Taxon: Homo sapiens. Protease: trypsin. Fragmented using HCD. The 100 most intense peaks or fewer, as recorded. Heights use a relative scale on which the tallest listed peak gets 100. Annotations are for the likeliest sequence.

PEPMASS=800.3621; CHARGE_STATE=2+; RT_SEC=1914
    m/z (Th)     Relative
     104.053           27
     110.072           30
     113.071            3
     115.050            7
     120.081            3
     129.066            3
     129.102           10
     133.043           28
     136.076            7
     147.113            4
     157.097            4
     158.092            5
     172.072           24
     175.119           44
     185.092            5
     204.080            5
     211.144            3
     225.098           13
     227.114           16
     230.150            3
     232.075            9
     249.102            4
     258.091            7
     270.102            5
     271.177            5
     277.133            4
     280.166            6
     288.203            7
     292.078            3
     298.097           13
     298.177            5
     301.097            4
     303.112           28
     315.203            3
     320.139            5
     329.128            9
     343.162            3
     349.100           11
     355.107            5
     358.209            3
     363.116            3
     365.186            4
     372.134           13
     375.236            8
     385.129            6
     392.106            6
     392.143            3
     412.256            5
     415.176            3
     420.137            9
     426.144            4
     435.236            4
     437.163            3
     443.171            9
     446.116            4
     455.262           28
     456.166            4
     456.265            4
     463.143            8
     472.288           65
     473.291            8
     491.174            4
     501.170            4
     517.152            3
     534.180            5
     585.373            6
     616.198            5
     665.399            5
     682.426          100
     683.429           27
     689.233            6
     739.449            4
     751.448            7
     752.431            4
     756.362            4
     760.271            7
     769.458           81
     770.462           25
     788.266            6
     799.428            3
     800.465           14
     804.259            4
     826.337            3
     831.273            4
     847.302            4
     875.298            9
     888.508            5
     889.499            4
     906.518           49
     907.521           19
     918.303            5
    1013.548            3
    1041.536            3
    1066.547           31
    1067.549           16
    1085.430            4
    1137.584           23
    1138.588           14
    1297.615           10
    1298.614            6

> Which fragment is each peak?
175.119 is y1 +R | 288.203 is y2 +I | 375.236 is y3 +S | 472.288 is y4 +P | 585.373 is y5 +L | 682.426 is y6 +P | 769.458 is y7 +S | 906.518 is y8 +H | 1066.547 is y9 +C(+57.02) | 1137.584 is y10 +A | 1297.615 is y11 +C(+57.02) | 115.050 is b1 +(+43.01)-A | 172.072 is b2 +G | 303.112 is b3 +M | 463.143 is b4 +C(+57.02) | 534.180 is b5 +A | 831.273 is b7 +C(+57.02)H | 918.303 is b8 +S | 158.092 is y1-NH3 | 271.177 is y2-NH3 | 358.209 is y3-NH3 | 455.262 is y4-NH3 | 665.399 is y6-NH3 | 751.448 is y7-H2O | 752.431 is y7-NH3 | 888.508 is y8-H2O | 157.097 is internal-SP-CO | 185.092 is internal-SP | 204.080 is internal-C(+57.02)A-CO | 211.144 is internal-PL | 225.098 is internal-HS | 232.075 is internal-C(+57.02)A | 270.102 is internal-C(+57.02)H-CO | 280.166 is internal-SPL-H2O | 292.078 is internal-MC(+57.02) | 298.097 is internal-C(+57.02)H | 298.177 is internal-SPL | 349.100 is internal-GMC(+57.02) | 363.116 is internal-MC(+57.02)A | 385.129 is internal-C(+57.02)HS | 392.106 is internal-C(+57.02)AC(+57.02) | 420.137 is internal-GMC(+57.02)A | 435.236 is internal-HSPL | 456.166 is internal-AC(+57.02)HS | 104.053 is immonium M | 110.072 is immonium H | 133.043 is immonium C(cam) | 456.265 is y4-NH3 iso1 | 473.291 is y4 iso1 | 683.429 is y6 iso1 | 770.462 is y7 iso1 | 907.521 is y8 iso1 | 1067.549 is y9 iso1 | 1138.588 is y10 iso1 | 1298.614 is y11 iso1

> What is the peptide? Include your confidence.
(+43.01)-AGMC(+57.02)AC(+57.02)HSPLPSIR (0.99)

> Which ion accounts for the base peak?
That peak, m/z 682.426, is y6: the last 6 residues (PLPSIR), charge 1+.

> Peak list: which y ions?
y1, y2, y3, y4, y5, y6, y7, y8, y9, y10 and y11.

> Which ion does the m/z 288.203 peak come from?
m/z 288.203 = y2; the last 2 residues (IR), charge 1+.